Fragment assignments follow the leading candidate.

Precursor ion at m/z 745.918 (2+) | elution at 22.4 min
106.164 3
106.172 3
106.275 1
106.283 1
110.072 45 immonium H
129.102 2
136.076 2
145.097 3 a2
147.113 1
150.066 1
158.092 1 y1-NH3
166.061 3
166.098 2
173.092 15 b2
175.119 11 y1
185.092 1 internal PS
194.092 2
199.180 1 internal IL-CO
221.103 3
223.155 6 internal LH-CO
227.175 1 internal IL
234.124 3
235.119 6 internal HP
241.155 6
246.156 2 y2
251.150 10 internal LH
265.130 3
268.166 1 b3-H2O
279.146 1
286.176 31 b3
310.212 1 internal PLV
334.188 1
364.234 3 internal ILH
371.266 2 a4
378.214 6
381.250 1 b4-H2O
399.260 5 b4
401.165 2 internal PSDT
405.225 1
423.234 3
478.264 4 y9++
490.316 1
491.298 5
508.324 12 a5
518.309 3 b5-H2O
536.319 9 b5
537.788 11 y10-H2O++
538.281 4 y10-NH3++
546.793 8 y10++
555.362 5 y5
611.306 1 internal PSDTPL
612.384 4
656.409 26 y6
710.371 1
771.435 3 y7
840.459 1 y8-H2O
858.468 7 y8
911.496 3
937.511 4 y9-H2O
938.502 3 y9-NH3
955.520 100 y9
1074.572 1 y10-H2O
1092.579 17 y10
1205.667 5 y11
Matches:
- TAILHPSDTPLVAR	99%
Explained intensity: 85% | Bond coverage: 10 of 13 | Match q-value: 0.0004 | Precursor neutral mass: 1489.821 Da | Order not fixed by the main ion series: T1-A2, P10-V12

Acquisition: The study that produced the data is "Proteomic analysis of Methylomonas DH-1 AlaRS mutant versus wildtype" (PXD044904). Taxon: Methylomonas sp. Conditions of this sample: strain: DH-1; material: cells; medium: nitrate mineral salts medium with 20% methane. Proteins were subjected to digestion with trypsin. The peptide ions were fragmented by HCD; the mass spectrometer was Q Exactive Plus.